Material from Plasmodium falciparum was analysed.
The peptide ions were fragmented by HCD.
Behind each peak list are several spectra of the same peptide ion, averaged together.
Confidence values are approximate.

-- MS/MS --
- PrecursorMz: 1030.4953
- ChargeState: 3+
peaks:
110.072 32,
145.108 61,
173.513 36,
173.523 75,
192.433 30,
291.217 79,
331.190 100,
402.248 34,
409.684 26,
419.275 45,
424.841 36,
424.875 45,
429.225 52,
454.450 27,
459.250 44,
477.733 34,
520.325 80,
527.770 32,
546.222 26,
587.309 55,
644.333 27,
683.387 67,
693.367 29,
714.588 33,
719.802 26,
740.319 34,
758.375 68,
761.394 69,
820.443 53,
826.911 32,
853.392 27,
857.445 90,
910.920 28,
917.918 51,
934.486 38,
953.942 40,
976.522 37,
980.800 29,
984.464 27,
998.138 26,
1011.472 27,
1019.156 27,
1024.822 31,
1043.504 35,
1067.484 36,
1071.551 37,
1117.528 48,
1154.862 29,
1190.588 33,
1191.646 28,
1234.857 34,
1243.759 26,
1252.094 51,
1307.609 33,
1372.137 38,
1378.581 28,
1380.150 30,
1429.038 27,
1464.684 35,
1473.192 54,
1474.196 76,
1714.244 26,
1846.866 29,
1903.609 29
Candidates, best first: {"[iTRAQ4plex]-WQQGNVFSC[Carbamidomethyl]SVMHEALHNHYTQK[iTRAQ4plex]": 0.99}
Chemical formula: C130[13C]6H201N39[15N]2O38S2
Calculated monoisotopic mass: 3088.4640 Da
Cleavages seen: 18 of 22
Ion assignments: y1 = 291.217, y2 = 419.275, y3 = 520.325, y4 = 683.387, y5 = 820.443, y6 = 934.486, y7 = 1071.551, y11^2 = 761.394, y12^2 = 826.911, y16^2 = 1043.504, y20^2 = 1252.094, y22^2 = 1380.150, b1 = 331.190, b2 = 459.250, b3 = 587.309, b4 = 644.333, b5 = 758.375, b6 = 857.445, b13^2 = 853.392, b14^2 = 917.918, y2-17 = 402.248, y7-17^2 = 527.770, y21-17^2 = 1307.609, prec-17^3 = 1024.822, H immonium = 110.072, whole tag = 145.108